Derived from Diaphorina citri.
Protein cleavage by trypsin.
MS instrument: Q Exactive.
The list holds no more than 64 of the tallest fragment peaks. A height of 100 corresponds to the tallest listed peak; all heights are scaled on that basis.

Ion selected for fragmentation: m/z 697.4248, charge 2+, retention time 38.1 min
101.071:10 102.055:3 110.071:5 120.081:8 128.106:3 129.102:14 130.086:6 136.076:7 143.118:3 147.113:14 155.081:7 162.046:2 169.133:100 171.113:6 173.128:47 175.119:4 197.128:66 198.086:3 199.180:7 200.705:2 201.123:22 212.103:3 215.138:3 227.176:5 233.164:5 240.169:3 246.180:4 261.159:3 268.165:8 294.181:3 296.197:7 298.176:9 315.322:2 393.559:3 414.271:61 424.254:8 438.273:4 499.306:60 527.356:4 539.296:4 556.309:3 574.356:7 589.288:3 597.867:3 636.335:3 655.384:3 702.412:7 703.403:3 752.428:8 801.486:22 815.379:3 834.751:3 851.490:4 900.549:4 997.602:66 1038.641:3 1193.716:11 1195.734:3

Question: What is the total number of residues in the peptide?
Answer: Residue count: 13.

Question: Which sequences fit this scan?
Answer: TVPVPVVQTQVVK [99%]

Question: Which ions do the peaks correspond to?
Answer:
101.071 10 immonium Q
102.055 3 ?
110.071 5 ?
120.081 8 ?
128.106 3 ?
129.102 14 y1-H2O
130.086 6 y1-NH3
136.076 7 ?
143.118 3 ?
147.113 14 y1
155.081 7 ?
162.046 2 ?
169.133 100 ?
171.113 6 ?
173.128 47 a2
175.119 4 ?
197.128 66 ?
198.086 3 ?
199.180 7 ?
200.705 2 ?
201.123 22 b2
212.103 3 ?
215.138 3 ?
227.176 5 ?
233.164 5 ?
240.169 3 ?
246.180 4 y2
261.159 3 ?
268.165 8 ?
294.181 3 internal PVP
296.197 7 internal VPV
298.176 9 b3
315.322 2 ?
393.559 3 ?
414.271 61 ?
424.254 8 internal PVVQ
438.273 4 ?
499.306 60 y9++
527.356 4 ?
539.296 4 ?
556.309 3 ?
574.356 7 y5
589.288 3 ?
597.867 3 ?
636.335 3 ?
655.384 3 ?
702.412 7 y6
703.403 3 ?
752.428 8 ?
801.486 22 y7
815.379 3 ?
834.751 3 ?
851.490 4 ?
900.549 4 y8
997.602 66 y9
1038.641 3 ?
1193.716 11 y11
1195.734 3 ?

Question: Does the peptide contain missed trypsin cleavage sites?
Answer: None present.

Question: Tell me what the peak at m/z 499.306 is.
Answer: m/z 499.306: y9++, the last 9 residues (PVVQTQVVK), charge 2+.